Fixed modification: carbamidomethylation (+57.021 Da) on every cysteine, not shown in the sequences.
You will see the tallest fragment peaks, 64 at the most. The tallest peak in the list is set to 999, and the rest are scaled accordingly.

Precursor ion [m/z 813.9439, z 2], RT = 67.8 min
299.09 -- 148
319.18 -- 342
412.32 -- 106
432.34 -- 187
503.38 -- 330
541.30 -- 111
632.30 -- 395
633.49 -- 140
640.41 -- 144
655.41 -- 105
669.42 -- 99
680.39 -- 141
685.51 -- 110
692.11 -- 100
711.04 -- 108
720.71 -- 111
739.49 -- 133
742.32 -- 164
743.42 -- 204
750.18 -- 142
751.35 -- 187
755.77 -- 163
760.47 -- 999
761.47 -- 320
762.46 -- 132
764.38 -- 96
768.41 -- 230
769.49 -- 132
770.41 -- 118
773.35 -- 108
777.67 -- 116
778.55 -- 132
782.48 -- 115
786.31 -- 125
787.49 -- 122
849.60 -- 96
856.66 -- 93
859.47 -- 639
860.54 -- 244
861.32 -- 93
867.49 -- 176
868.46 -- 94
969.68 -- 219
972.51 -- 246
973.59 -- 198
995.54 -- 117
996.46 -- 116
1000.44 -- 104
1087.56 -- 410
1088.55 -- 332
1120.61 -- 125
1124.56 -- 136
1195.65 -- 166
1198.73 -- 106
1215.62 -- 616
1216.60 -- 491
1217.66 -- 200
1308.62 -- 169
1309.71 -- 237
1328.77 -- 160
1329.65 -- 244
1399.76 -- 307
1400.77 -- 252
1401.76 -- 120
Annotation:
mz,ion
760.47,y7
859.47,y8
1215.62,y11
1216.60,y11 13C
1087.56,y10
632.30,y6
319.18,y3
1088.55,y10 13C
503.38,y5
761.47,y7 13C
1399.76,y13
1400.77,y13 13C
972.51,y9
860.54,y8 13C
768.41,b7
432.34,y4
751.35,b7-17
867.49,b8
1308.62,b12
1195.65,b11
1328.77,y12
299.09,b3
633.49,y6 13C
1124.56,b10
769.49,b7 13C
995.54,b9
412.32,b4
655.41,b6
764.38,y14^2
868.46,b8 13C
Leading candidate: VQAIQDLVQEALGSR
Confidence: firm
Mods: none; Precursor error: -0.3 ppm; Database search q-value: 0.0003; Source protein: Nrap protein domain-containing protein (TCDM_02404, V5B6L5); Location: 454-468; Precursor neutral mass: 1625.873 Da

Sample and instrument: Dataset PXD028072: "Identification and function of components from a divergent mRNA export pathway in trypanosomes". Biological source: Trypanosoma cruzi Dm28c. Sample conditions: strain: Dm28c; treatment: pull-down bait TcSub2. Cleaved with trypsin. The instrument was LTQ Orbitrap XL ETD. Fragment m/z values are accurate only to about 0.5.